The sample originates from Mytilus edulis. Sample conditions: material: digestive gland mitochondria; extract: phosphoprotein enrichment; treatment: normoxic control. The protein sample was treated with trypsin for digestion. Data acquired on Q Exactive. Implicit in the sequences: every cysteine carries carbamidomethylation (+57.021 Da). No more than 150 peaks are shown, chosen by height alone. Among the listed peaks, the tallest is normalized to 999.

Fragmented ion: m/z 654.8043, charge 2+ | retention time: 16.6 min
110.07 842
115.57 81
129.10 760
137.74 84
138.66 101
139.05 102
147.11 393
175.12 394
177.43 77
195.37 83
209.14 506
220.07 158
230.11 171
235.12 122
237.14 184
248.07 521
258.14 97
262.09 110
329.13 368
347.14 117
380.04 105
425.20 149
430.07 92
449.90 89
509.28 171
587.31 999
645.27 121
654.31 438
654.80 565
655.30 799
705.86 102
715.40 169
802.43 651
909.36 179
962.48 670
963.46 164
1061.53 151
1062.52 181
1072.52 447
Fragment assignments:
175.12 y_1 +R
587.31 y_5
715.40 y_6 +K
802.43 y_7 +S
962.48 y_8 +C
1061.53 y_9 +V
248.07 b_2 +CS
347.14 b_3 +V
329.13 b_3-H2O
220.07 a_2
654.80 p²⁺
655.30 p²⁺ iso1
1062.52 y_9 iso1
What it could be:
1. CSVCSKPVTDR, 0.99
Modified residues: only the fixed ones
Chemical formula: C51H89N17O19S2
Calculated monoisotopic mass: 1307.5962 Da
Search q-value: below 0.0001
Protein: LPP (MEDL_60952, A0A8S3UU64)
Location: 402-412
Neutral mass: 1307.594 Da
Residues the ladder does not order: C1-S2, P7-D10